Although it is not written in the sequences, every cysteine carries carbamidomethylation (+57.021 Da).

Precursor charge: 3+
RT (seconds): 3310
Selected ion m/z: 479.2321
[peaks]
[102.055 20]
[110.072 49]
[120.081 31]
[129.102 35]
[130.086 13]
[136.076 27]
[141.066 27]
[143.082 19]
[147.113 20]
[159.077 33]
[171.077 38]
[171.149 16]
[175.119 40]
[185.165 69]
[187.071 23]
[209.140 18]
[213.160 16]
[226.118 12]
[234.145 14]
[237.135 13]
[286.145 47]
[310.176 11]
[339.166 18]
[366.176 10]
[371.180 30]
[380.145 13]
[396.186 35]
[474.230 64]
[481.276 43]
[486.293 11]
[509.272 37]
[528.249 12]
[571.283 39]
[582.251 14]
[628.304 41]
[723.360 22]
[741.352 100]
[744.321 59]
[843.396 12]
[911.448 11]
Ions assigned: 175.119 (y1), 474.230 (y4), 571.283 (y5), 286.145 (y5^2), 628.304 (y6), 741.352 (y7), 371.180 (y7^2), 187.071 (b2), 582.251 (b7), 159.077 (a2), 339.166 (int. PGPS), 396.186 (int. PGPSG), 509.272 (int. PGPSGL), 102.055 (imm E)
Potential peptides:
* GEPGPSGLP[Oxidation]GPP[Oxidation]GER - 0.75
Neutral mass: 1434.674 Da

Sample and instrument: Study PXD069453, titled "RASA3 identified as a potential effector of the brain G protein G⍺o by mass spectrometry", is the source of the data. Species of origin: Mus musculus. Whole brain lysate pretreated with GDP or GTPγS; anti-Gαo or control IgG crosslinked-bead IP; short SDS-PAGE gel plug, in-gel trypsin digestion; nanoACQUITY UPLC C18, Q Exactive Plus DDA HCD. The sample: material: whole brain lysate immunoprecipitate; treatment: anti-Gαo IP, GTPγS; dose: 100 µM nucleotide; extract: gel plug in-gel tryptic digest. Protein digestion was performed with trypsin. For these measurements the instrument was Q Exactive Plus.